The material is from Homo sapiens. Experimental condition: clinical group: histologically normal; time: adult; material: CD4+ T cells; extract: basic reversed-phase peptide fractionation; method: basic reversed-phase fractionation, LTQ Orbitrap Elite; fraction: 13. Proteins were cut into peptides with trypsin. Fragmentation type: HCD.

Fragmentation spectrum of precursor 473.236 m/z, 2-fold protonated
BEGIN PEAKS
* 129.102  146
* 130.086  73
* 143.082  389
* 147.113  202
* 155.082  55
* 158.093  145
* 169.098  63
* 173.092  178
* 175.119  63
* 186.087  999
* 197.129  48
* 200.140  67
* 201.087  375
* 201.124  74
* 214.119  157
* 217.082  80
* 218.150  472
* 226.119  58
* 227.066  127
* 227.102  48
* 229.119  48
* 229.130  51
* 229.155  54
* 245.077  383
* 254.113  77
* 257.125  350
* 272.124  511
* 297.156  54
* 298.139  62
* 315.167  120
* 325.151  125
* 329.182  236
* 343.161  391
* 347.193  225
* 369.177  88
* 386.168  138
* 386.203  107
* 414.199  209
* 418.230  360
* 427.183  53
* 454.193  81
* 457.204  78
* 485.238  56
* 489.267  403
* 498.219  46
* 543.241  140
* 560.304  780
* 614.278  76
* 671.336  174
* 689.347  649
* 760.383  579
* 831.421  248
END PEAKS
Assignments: y1+ +K = 147.113 | y2+ +A = 218.150 | y3+ +E = 347.193 | y4+ +A = 418.230 | y5+ +A = 489.267 | y6+ +A = 560.304 | y7+ +E = 689.347 | y8+ +A = 760.383 | y9+ +A = 831.421 | b2+ +[Carbamyl]-AA = 186.087 | b3+ +A = 257.125 | b4+ +E = 386.168 | b5+ +A = 457.204 | y1-H2O+ = 129.102 | y1-NH3+ = 130.086 | y2-H2O+ = 200.140 | y2-NH3+ = 201.124 | y3-H2O+ = 329.182 | y7-H2O+ = 671.336 | a2+ = 158.093 | a3+ = 229.130 | internal AA = 143.082 | internal AE-CO = 173.092 | internal AE = 201.087 | internal AAA = 214.119 | internal AAE-H2O = 254.113 | internal AAE = 272.124 | internal AAEA = 343.161
Ranking:
1. [Carbamyl]-AAAEAAAEAK - confident, 99%
PTMs: carbamylation on the N-terminus
Chemical formula: C38H64N12O16
Matched intensity: 79%
Protein's organism: Homo sapiens
Neutral mass: 944.457 Da
Order not shown by the fragments: none